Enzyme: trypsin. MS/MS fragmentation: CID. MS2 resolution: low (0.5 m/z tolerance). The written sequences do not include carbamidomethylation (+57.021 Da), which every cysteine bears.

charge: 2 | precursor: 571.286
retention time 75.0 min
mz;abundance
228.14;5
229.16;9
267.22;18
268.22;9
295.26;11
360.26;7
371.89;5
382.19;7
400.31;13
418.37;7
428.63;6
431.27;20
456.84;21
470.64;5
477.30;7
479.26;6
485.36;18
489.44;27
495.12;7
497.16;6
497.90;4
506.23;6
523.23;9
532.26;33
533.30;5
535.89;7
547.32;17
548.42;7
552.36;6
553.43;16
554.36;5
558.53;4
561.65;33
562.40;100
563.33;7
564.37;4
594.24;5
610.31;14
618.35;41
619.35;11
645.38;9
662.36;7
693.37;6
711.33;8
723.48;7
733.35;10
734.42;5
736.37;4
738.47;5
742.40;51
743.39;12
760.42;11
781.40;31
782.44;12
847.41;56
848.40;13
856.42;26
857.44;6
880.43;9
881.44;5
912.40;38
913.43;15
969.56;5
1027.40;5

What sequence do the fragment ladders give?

With a charge of 2+, the precursor at m/z 571.286 amounts to 1140.557 Da as a neutral molecule.

y series, C-terminal residue first, counted from water plus a proton (19.018):
y? 431.27: +412.25 = a stretch of undetermined residues
y? 532.26: +100.99 = T
y? 645.38: +113.12 = L/I
y? 760.42: +115.04 = D
y? 847.41: +86.99 = S
Delta mass, final y ion to intact peptide (MH+): 294.15 = possibly F + F, or F + M(+15.99), or M + Y, or M(+15.99) + M(+15.99) (order not shown)

Series: b; read from: N-terminus; start: a proton (1.007):
b2 295.26: +294.25 = possibly F + F, or F + M(+15.99), or M + Y, or M(+15.99) + M(+15.99) (order not shown)
b3 382.19: +86.93 = S
b4 497.16: +114.97 = D
b5 610.31: +113.15 = L/I
b6 711.33: +101.02 = T
Between the last b ion and the whole peptide (MH+ - H2O): 412.22 = a stretch of undetermined residues

Sequence with mass gaps: <gap 294.25>SDLT<gap 412.25>. Mass does not tell L from I, so L stands for either.

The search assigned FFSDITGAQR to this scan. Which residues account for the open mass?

FF accounts for the 294.25 gap (calc. 294.137).
GAQR accounts for the 412.25 gap (calc. 412.218).
Calculated mass 1140.556 Da; observed 1140.557 Da.

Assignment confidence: 99%
Fragment ions: 562.40 -> precursor-H2O++ | 847.41 -> y8 | 532.26 -> y5 | 431.27 -> y4 | 267.22 -> a2 | 610.31 -> b5 | 848.40 -> y8 isotope | 295.26 -> b2 | 760.42 -> y7 | 645.38 -> y6 | 711.33 -> b6 | 382.19 -> b3 | 693.37 -> b6-H2O | 497.16 -> b4 | 479.26 -> b4-H2O | 533.30 -> y5 isotope | 497.90 -> y9++